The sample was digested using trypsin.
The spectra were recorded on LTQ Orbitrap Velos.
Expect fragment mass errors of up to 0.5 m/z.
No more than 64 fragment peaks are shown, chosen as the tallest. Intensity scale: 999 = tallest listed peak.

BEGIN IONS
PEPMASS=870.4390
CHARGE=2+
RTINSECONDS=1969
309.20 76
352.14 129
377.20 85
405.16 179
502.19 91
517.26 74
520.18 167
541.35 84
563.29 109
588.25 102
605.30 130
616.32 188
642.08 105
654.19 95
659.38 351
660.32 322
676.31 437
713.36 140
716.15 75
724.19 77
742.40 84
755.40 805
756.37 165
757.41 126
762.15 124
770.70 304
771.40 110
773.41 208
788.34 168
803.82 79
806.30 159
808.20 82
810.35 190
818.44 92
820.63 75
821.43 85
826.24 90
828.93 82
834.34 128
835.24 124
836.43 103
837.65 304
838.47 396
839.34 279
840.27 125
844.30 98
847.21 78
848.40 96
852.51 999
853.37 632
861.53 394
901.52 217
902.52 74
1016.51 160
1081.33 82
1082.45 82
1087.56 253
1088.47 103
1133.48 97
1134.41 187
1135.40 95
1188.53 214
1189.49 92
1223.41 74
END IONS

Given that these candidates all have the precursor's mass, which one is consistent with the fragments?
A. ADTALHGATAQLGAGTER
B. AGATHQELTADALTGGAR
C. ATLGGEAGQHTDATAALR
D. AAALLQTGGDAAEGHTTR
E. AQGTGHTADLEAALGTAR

The answer is AQGTGHTADLEAALGTAR, option E. b and y ions matched to peaks: 5 for A, 5 for B, 3 for C, 3 for D and 16 for E.

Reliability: 99%
Annotated peaks:
y5: 517.26
b11^2: 541.35
y6: 588.25
y7: 659.38
b8: 724.19
y15^2: 742.40
y16^2: 770.70
y8: 788.34
b9-18: 821.43
precursor-18^2: 861.53
y9: 901.52
y9 iso1: 902.52
y10: 1016.51
b11: 1081.33
y11: 1087.56
y11 iso1: 1088.47
b12-18: 1134.41
b12-18 iso1: 1135.40
y12: 1188.53
y12 iso1: 1189.49
b13: 1223.41